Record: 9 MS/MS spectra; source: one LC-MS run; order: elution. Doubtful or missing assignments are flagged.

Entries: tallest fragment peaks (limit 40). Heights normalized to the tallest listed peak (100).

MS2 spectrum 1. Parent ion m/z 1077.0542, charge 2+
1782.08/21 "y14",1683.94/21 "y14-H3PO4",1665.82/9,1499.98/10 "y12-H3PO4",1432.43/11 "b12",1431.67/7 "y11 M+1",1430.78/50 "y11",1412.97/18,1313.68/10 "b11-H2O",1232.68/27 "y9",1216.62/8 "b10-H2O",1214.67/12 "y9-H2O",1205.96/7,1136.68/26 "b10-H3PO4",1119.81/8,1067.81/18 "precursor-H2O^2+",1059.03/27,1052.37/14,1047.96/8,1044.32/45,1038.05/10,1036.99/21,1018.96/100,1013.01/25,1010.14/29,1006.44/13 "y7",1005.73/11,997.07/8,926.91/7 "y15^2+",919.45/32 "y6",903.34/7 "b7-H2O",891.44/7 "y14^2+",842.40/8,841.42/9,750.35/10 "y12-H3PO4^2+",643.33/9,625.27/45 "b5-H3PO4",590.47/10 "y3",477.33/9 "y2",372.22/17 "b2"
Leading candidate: (tmt)-AAPSS(ph)PTPESPTMLTK(tmt) [tentative, 45%]; else (tmt)-AAPSSPT(ph)PESPTMLTK(tmt) [speculative, 35%]; else (tmt)-AAPSSPTPES(ph)PTMLTK(tmt) [speculative, 20%]
Same sequence; the site is what is uncertain.

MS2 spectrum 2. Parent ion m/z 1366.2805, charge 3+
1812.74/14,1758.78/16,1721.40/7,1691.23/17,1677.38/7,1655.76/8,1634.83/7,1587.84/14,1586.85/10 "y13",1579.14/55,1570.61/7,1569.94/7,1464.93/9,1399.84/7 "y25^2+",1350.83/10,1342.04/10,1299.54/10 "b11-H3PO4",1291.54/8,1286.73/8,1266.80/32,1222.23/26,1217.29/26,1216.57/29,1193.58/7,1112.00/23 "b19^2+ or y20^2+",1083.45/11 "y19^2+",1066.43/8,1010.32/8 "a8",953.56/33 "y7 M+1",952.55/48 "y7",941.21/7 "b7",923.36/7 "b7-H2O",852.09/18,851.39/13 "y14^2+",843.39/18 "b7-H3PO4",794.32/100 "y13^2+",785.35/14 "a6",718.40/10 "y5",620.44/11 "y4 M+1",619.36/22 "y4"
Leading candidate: (tmt)-QGSGS(ph)SQPMEVQEGYGFGSGDDPYSSAEPHVSGVK(tmt) with an M+1 precursor [tentative, 40%]; else (tmt)-QGS(ph)GSSQPMEVQEGYGFGSGDDPYSSAEPHVSGVK(tmt) with an M+1 precursor [speculative, 30%]; else (tmt)-QGSGSS(ph)QPMEVQEGYGFGSGDDPYSSAEPHVSGVK(tmt) with an M+1 precursor [speculative, 15%]
Same sequence; the site is what is uncertain.

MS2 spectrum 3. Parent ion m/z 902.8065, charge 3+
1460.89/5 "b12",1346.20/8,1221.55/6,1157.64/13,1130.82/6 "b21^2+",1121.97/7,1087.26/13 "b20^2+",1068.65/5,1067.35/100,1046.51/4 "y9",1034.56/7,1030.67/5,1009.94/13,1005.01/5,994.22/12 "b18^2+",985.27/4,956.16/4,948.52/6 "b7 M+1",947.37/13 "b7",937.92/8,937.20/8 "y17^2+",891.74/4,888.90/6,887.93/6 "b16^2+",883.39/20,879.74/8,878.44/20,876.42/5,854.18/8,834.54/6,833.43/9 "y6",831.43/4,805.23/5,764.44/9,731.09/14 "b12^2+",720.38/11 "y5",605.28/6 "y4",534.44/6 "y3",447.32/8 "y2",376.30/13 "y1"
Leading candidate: (tmt)-PTS(ph)APAITQGQVAEGGVLDASAK(tmt) [tentative, 60%]; else (tmt)-PT(ph)SAPAITQGQVAEGGVLDASAK(tmt) [speculative, 30%]
Same sequence; the site is what is uncertain.

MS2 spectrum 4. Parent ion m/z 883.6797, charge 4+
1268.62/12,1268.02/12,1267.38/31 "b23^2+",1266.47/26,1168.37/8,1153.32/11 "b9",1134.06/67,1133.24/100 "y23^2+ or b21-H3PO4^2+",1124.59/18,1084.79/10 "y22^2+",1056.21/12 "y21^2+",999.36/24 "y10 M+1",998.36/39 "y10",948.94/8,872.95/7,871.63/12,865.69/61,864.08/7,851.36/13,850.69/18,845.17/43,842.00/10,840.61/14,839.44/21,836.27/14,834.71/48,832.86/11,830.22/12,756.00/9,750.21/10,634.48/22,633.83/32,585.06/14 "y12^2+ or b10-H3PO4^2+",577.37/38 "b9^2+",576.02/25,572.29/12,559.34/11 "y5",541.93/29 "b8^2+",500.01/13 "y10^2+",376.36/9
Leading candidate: (tmt)-QSS(ph)PSTNAALPGPPAQLM(ox)DSSAVPGTALGTEPR with an M+1 precursor [speculative, 35%]; else (tmt)-QSSPS(ph)TNAALPGPPAQLM(ox)DSSAVPGTALGTEPR with an M+1 precursor [speculative, 10%]; else (tmt)-QS(ph)SPSTNAALPGPPAQLM(ox)DSSAVPGTALGTEPR with an M+1 precursor [speculative, 10%]; else (tmt)-QSSPST(ph)NAALPGPPAQLM(ox)DSSAVPGTALGTEPR with an M+1 precursor [speculative, 5%]
Same sequence; the site is what is uncertain.

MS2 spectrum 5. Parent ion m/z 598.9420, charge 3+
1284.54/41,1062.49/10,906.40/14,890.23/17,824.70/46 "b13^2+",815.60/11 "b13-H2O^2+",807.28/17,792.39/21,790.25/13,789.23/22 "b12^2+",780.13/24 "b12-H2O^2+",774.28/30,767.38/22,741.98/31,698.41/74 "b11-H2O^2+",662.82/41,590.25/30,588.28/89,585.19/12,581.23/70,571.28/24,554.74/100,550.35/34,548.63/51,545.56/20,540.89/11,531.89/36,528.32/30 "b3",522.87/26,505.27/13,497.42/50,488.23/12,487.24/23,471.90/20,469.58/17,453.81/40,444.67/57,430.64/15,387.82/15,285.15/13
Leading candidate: (tmt)-QLGDFFGMSNSYAE [tentative, 60%]

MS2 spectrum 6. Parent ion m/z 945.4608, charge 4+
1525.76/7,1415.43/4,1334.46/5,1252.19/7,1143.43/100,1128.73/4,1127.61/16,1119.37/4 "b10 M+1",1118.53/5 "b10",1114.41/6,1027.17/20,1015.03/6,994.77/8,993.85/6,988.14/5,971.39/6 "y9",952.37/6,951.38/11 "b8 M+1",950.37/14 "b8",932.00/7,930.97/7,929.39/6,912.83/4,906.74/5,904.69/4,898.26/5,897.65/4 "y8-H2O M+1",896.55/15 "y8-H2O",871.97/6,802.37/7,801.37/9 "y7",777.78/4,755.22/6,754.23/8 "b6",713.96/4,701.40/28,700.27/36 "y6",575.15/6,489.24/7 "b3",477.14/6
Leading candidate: (tmt)-GAMPPAPVPAGT(ph)PAPPGPATM(ox)MPDGTLGLTPPTTER with an M+2 precursor [tentative, 45%]; else (tmt)-GAMPPAPVPAGTPAPPGPATM(ox)MPDGT(ph)LGLTPPTTER with an M+2 precursor [speculative, 5%]; else (tmt)-GAMPPAPVPAGTPAPPGPATMM(ox)PDGT(ph)LGLTPPTTER with an M+2 precursor [speculative, 5%]
Same sequence; the site is what is uncertain.

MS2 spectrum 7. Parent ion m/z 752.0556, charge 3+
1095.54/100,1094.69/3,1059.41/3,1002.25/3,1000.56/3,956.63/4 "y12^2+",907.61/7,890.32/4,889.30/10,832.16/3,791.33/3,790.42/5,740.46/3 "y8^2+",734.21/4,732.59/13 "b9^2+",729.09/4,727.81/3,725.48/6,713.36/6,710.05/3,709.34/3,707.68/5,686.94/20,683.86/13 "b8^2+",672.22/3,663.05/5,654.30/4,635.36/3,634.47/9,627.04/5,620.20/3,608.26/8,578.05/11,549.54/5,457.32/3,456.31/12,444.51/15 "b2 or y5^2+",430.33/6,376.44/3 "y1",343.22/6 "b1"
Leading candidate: (tmt)-ITEDSFSK(tmt)PY(ph)DGK(tmt) [speculative, 15%]; else (tmt)-LMNVLSLC(cam)GPES(ph)GLPK(tmt) with an M+1 precursor [speculative, 10%]; else (tmt)-LMN(deam)VLSLC(cam)GPES(ph)GLPK(tmt) [speculative, 10%]

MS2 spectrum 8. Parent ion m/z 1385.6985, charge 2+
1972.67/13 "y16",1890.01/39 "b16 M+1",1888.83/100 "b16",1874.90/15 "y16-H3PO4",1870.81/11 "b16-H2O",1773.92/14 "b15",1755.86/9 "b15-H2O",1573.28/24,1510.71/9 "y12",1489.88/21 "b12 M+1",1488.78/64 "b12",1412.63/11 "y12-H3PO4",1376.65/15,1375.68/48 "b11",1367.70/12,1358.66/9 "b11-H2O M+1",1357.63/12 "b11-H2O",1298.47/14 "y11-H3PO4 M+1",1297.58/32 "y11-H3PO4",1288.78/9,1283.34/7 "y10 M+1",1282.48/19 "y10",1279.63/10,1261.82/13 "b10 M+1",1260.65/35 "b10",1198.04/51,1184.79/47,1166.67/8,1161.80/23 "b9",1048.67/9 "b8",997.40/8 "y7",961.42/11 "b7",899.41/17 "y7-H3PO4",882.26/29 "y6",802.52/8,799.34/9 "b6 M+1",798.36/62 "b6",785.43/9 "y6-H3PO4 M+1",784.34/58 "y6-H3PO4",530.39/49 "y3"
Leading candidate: (tmt)-VGSPLDYSLVDLPSTN(deam)GQS(ph)PGK(tmt) [good, 90%]
Mods: a TMT 6/10/11-plex tag on the N-terminus, deamidation on N16, phosphorylation on S19 and a TMT 6/10/11-plex tag on K22
Chemical formula: C113[13C]8H195N26[15N]2O43P
Stretches of unproven order: V1-D6, P13-T15, G17-S19, P20-K22

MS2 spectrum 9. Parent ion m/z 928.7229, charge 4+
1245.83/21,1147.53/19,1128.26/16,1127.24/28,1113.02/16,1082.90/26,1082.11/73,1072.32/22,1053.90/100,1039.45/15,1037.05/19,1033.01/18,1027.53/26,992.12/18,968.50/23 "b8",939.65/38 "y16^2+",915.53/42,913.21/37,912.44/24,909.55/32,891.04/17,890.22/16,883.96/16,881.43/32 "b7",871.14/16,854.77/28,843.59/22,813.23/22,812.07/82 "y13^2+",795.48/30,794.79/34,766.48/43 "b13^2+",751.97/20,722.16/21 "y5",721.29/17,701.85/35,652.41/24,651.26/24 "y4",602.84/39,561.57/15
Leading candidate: (tmt)-ATGPVLISTADFEGPM(ox)PSAPPEAES(ph)PLASTSK(tmt) with an M+2 precursor [speculative, 30%]

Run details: Organism(s): Homo sapiens. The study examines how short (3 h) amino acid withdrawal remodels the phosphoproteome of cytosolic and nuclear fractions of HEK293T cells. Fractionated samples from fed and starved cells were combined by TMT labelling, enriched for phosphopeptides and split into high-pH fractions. Sample details: strain: HEK293T; material: cells; extract: phosphopeptide enrichment (Fe-NTA); fraction: 6. Proteolysis: trypsin. Note that the data were acquired on Orbitrap Fusion Lumos with CID fragmentation. Fragment tolerance: 0.5 m/z.